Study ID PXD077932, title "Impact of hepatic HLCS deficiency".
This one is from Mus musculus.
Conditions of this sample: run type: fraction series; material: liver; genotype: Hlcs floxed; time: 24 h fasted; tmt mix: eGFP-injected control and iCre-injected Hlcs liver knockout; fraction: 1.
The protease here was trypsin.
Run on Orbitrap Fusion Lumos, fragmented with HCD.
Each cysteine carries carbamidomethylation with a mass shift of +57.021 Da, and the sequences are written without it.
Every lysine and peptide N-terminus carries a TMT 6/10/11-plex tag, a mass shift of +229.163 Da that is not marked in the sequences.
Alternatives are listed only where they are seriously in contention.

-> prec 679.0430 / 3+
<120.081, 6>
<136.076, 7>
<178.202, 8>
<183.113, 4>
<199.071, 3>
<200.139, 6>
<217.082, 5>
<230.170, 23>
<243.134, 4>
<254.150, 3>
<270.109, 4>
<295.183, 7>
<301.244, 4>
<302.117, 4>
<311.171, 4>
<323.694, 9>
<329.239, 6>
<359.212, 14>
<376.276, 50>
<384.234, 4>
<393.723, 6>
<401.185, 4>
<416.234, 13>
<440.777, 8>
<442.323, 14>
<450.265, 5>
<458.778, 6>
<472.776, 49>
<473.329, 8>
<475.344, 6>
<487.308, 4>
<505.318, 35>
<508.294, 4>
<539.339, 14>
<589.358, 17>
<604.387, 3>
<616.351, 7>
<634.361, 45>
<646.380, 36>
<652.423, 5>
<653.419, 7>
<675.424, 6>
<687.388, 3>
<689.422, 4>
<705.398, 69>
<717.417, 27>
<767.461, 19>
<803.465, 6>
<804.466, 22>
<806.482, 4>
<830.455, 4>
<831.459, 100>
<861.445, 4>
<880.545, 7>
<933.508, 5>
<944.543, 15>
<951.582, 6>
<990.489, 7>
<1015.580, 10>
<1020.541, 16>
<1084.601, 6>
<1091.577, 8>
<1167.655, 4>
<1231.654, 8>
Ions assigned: 376.276 = y1 | 505.318 = y2 | 634.361 = y3 | 705.398 = y4 | 804.466 = y5 | 933.508 = y6 | 1020.541 = y7 | 1091.577 = y8 | 329.239 = b1 | 442.323 = b2 | 589.358 = b3 | 646.380 = b4 | 717.417 = b5 | 831.459 = b6 | 944.543 = b7 | 1015.580 = b8 | 1231.654 = b10 | 487.308 = y2-H2O | 616.351 = y3-H2O | 687.388 = y4-H2O | 653.419 = b5-CH4SO | 767.461 = b6-CH4SO | 880.545 = b7-CH4SO | 951.582 = b8-CH4SO | 1084.601 = b9-H2O | 1167.655 = b10-CH4SO | 301.244 = a1 | 689.422 = a5 | 803.465 = a6 | 199.071 = internal SE-H2O | 217.082 = internal SE | 230.170 = intact tag
Peptide matches:
1. VLM[+15.9949]GANIASEVAEEK - firm, 99%
Calculated monoisotopic mass: 2034.1073 Da; Cleavages seen: 14 of 14; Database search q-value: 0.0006; Protein: Glycerol-3-phosphate dehydrogenase [NAD(+)], cytoplasmic (Gpd1, P13707); Location: 146-160; Protein's organism: Mus musculus; Specificity: one end was not made by the enzyme; Order not shown by the fragments: none